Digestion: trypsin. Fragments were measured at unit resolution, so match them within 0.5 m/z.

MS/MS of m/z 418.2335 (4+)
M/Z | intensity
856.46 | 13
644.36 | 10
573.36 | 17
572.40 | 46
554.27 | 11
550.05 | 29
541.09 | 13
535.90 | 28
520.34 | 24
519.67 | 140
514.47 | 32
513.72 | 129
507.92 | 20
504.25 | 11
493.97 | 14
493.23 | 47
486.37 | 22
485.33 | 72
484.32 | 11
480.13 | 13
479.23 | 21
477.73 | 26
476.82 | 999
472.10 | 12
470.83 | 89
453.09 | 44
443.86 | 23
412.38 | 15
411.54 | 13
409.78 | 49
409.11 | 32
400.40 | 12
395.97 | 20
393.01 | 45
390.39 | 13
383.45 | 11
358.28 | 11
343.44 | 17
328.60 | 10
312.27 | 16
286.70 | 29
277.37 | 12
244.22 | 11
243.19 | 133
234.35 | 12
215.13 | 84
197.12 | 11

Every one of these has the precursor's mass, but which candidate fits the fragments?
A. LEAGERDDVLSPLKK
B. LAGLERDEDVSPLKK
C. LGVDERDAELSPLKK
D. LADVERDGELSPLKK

It's A: LEAGERDDVLSPLKK. Matching b and y ions: 14 for A, 9 for B, 11 for C and 11 for D.

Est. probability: 0.99
Peak labels: 215.13: a2; 243.19: b2; 286.70: y5(2+); 393.01: y7(2+); 443.86: b8(2+); 453.09: y12(3+); 470.83: y13-H2O(3+); 476.82: y13(3+); 485.33: y4; 486.37: y4 isotope; 493.23: b9(2+); 513.72: y14-H2O(3+); 519.67: y14(3+); 550.05: b10(2+); 572.40: y5; 573.36: y5 isotope